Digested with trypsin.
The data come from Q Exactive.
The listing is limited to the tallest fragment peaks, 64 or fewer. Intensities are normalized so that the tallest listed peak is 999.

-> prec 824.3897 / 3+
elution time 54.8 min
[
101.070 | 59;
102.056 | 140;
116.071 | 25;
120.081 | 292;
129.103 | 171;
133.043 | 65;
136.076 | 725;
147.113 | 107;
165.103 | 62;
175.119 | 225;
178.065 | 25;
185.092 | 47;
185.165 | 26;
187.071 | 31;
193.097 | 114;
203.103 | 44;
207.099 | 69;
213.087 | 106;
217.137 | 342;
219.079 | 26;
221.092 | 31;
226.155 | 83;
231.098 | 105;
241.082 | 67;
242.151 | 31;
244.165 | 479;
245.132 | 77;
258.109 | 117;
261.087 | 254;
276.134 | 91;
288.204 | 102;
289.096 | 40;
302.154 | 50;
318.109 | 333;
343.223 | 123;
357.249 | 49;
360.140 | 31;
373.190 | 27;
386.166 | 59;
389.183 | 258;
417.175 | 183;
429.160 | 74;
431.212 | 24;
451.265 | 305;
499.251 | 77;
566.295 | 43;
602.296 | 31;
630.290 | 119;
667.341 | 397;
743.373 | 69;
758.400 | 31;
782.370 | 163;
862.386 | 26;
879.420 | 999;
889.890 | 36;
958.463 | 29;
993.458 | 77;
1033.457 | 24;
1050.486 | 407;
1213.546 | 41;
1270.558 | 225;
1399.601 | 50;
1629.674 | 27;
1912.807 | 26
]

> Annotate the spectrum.
175.119 is y(1) +R, 288.204 is y(2) +I, 451.265 is y(3) +Y, 566.295 is y(4) +D, 667.341 is y(5) +T, 782.370 is y(6) +D, 879.420 is y(7) +P, 993.458 is y(8) +N, 1050.486 is y(9) +G, 1213.546 is y(10) +Y, 1270.558 is y(11) +G, 1399.601 is y(12) +E, 1629.674 is y(14) +TE, 245.132 is b(2) +MI, 302.154 is b(3) +G, 373.190 is b(4) +A, 630.290 is b(7) +EGA, 743.373 is b(8) +I, 862.386 is y(7)-NH3, 431.212 is y(7)-H2O++, 1033.457 is y(9)-NH3, 217.137 is a(2), 602.296 is a(7), 185.092 is int PD-CO, 187.071 is int EG, 193.097 is int GY-CO, 203.103 is int TE-CO, 213.087 is int PD, 221.092 is int GY, 231.098 is int TE, 242.151 is int IGA, 258.109 is int GAE, 360.140 is int TEE, 429.160 is int PDTD, 102.056 is E immonium, 136.076 is Y immonium

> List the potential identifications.
MIGAEGAIVTEEGYGNPDTDYIR
Confidence: 99%

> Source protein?
Glycine reductase complex proprotein (TPE_0063, S6A2E9, Treponema pedis), residues 306 to 328.

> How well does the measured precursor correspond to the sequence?
The error is +6.1 ppm relative to the theoretical m/z of 824.3847.

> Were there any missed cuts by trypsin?
It has none.